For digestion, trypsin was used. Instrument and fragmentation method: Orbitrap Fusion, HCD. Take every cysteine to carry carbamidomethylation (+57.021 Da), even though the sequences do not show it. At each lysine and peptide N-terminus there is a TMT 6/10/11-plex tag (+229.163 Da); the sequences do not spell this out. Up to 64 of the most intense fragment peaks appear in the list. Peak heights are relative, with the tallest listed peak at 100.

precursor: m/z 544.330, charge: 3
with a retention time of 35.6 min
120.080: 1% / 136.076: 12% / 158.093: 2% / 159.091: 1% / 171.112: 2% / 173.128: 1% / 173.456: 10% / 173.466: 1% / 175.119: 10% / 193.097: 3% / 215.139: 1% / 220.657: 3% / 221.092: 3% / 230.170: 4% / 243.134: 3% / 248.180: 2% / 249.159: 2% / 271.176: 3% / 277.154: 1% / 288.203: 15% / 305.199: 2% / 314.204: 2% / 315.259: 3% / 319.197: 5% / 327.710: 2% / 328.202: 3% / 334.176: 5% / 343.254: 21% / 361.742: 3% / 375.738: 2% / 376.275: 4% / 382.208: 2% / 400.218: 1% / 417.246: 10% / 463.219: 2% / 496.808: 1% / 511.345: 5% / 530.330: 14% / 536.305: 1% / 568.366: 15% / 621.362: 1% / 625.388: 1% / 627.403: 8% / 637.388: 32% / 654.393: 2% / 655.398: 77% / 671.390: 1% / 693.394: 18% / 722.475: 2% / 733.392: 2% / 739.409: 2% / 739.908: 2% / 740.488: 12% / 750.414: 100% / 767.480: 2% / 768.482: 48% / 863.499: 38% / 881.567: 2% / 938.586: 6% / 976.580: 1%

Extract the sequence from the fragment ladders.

Converting the precursor at m/z 544.330 (3+) to neutral mass gives 1629.968 Da.

y ions in order from the C-terminus, measured from water plus a proton (19.018):
y1 175.119: +156.101 = R
y2 288.203: +113.084 = L/I
y3 417.246: +129.043 = E
y4 530.330: +113.084 = L/I
y5 693.394: +163.064 = Y
y6 750.414: +57.020 = G
y7 863.499: +113.085 = L/I
y8 976.580: +113.081 = L/I
Delta (MH+ - last y): 654.40 = a stretch that the mass alone does not identify

The b-ion series, read from the N-terminus, with a start of 1.007 (one proton):
b1 343.254: +342.247 = L/I with the terminal +229.16
b3 511.345: +168.091 = a gap that fits A + P (order open)
b4 568.366: +57.021 = G
b5 655.398: +87.032 = S
b6 768.482: +113.084 = L/I
b7 881.567: +113.085 = L/I
b8 938.586: +57.019 = G

Putting the steps together: L<168.091>GSLLGYLELR. This is not a full sequence. Each L may be isoleucine.

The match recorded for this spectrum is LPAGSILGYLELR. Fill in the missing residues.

Gap 168.091 -> PA (168.090)
The whole peptide comes to 1629.966 Da, against 1629.968 measured.

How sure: confident, 99%
Explained peaks:
136.076 → immonium Y
158.093 → y1-NH3
171.112 → LG internal
175.119 → y1
193.097 → GY-CO internal
215.139 → LE-CO internal
221.092 → GY internal
230.170 → whole tag
243.134 → LE internal
249.159 → YL-CO internal
271.176 → y2-NH3
277.154 → YL internal
288.203 → y2
315.259 → a1
334.176 → LGY internal
343.254 → b1
400.218 → y3-NH3
417.246 → y3
463.219 → GYLE internal
511.345 → b3
530.330 → y4
568.366 → b4
627.403 → a5
637.388 → b5-H2O
655.398 → b5
693.394 → y5
733.392 → y6-NH3
740.488 → a6
750.414 → y6
768.482 → b6
863.499 → y7
881.567 → b7
938.586 → b8
976.580 → y8